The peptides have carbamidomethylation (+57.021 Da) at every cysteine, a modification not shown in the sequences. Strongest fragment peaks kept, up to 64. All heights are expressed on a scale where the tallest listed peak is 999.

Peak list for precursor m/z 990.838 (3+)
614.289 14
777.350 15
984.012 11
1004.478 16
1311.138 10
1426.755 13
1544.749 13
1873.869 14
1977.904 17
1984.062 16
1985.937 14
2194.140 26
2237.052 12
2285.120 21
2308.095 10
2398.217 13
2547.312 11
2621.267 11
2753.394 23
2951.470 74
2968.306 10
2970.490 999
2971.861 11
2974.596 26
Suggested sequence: TN[Deamidated]LDKLAQVLTNNPDTNINIYGHTDGK (prob. 70%); else TNLDKLAQ[Deamidated]VLTNNPDTNINIYGHTDGK (prob. 10%)
The site of the modification is ambiguous.
Measured neutral mass: 2969.492 Da
Ion assignments (best match):
2970.490	prec
2194.140	b(20)
2285.120	y(21)
1004.478	y(9)
777.350	y(7)
1873.869	y(17)
614.289	y(6)
1426.755	b(13)
2398.217	y(22)
1544.749	y(14)
984.012	b(18)++

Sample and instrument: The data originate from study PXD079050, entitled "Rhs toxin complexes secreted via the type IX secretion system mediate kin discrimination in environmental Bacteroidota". The sample was sourced from Chryseobacterium nematophagum. Sample details: material: culture supernatant (secreted proteins); time: overnight culture; extract: TCA precipitation. The peptides result from digestion with trypsin. The instrument used was timsTOF HT.